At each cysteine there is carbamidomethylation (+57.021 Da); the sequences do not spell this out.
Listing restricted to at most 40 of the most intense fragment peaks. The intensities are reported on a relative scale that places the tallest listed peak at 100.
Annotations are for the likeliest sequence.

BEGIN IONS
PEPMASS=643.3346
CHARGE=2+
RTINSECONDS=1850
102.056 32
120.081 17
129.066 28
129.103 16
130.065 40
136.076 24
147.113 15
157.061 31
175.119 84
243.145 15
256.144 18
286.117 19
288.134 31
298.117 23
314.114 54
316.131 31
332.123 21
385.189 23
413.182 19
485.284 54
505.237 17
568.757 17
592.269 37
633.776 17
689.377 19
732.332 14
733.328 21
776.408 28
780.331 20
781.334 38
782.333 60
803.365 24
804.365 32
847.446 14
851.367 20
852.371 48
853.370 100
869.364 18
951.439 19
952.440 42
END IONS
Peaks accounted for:
147.113	y1+ +K
129.103	y1-H2O+
102.056	imm. E
Likeliest peptide: GSISAEHGLGVMK
Probability correct: 0.60
Close rivals: QVPNSRDRGTVG - 0.10
The evidence is split between these peptides.
Observed mass: 1284.655 Da

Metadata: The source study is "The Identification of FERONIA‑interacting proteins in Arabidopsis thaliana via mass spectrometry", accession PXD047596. The analysed material came from Arabidopsis thaliana. Immunoprecipitated proteins on beads denatured in GdmCl, filter-aided trypsin digestion, C18 StageTip desalting; nanoLC C18 90 min gradient, Orbitrap data-dependent top-20 HCD MS/MS. Enzyme used for proteolysis: trypsin. The instrument was Q Exactive HF-X, and the fragmentation method was HCD.